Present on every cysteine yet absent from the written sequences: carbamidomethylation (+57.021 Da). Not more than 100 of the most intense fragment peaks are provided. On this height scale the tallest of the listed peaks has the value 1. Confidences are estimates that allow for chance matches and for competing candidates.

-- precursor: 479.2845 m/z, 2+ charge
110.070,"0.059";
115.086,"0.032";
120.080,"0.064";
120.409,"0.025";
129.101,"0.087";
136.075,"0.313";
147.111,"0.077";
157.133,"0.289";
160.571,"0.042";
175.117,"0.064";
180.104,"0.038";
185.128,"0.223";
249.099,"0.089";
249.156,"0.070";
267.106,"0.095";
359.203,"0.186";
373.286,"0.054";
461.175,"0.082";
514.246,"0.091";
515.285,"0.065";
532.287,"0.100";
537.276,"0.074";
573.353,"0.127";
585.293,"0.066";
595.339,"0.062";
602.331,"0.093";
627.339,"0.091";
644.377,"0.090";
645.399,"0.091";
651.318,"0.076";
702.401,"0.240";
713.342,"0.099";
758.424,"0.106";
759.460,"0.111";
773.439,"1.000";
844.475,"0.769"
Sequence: LAAEEALLK (99%)
PTMs: none
Formula: C43H76N10O14
Calculated monoisotopic mass: 956.5542 Da
Precursor mass error: +0.2 ppm
Bonds covered: 7 of 8
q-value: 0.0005
Protein match: Galactosylgalactosylxylosylprotein 3-beta-glucuronosyltransferase I (GlcAT-I, O97422)
Species: Drosophila melanogaster
Observed mass: 956.554 Da
Interpreted peaks:
773.439: y7
844.475: y8
157.133: a2
702.401: y6
185.128: b2
573.353: y5
514.246: b5
129.101: y1-H2O
147.111: y1
585.293: b6
373.286: y3

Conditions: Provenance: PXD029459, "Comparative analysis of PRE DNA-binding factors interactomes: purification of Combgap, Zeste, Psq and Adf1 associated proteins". organism=Drosophila melanogaster. For digestion, trypsin was used. Instrument: Orbitrap Fusion Lumos.